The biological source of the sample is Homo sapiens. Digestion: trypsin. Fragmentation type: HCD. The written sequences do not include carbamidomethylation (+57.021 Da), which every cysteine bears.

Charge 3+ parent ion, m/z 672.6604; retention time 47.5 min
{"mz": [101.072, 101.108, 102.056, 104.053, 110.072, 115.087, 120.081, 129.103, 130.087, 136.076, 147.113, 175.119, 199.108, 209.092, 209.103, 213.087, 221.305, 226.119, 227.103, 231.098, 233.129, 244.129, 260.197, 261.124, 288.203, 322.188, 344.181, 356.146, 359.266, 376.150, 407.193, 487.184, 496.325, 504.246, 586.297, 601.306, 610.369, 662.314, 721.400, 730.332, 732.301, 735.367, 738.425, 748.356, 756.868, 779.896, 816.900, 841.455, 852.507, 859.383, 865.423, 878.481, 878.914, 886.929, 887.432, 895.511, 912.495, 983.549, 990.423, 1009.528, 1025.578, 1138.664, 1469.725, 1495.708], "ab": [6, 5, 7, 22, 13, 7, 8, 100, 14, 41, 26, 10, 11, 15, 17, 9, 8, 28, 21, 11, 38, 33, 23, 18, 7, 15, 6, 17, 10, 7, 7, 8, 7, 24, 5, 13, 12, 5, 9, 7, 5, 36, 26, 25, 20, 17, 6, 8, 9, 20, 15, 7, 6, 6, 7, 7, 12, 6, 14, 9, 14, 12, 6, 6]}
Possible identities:
1) KDPYPEEMMRQ(+0.98)NHVLK	50%
2) KDPYPEEMMR(+0.98)QNHVLK	25%
3) KDPYPEEMMRQN(+0.98)HVLK	25%
Taxon: Homo sapiens
Fragment annotation for the leading candidate:
101.11  a1
102.06  E immonium
104.05  M immonium
110.07  H immonium
129.10  y1-H2O
130.09  y1-NH3
136.08  Y immonium
147.11  y1
213.09  int(DP)
226.12  b2-H2O
227.10  b2-NH3
233.13  int(PY-CO)
244.13  b2
260.20  y2
261.12  int(PY)
356.15  int(PEE)
359.27  y3
376.15  int(DPY)
487.18  int(PEEM)
496.33  y4
504.25  b4
610.37  y5
748.36  y12-NH3²⁺
756.87  y12²⁺
859.38  b7
878.48  y7-NH3
886.93  y14²⁺
887.43  y14²⁺+i
895.51  y7
990.42  b8
1009.53  y8-NH3
1495.71  y12-NH3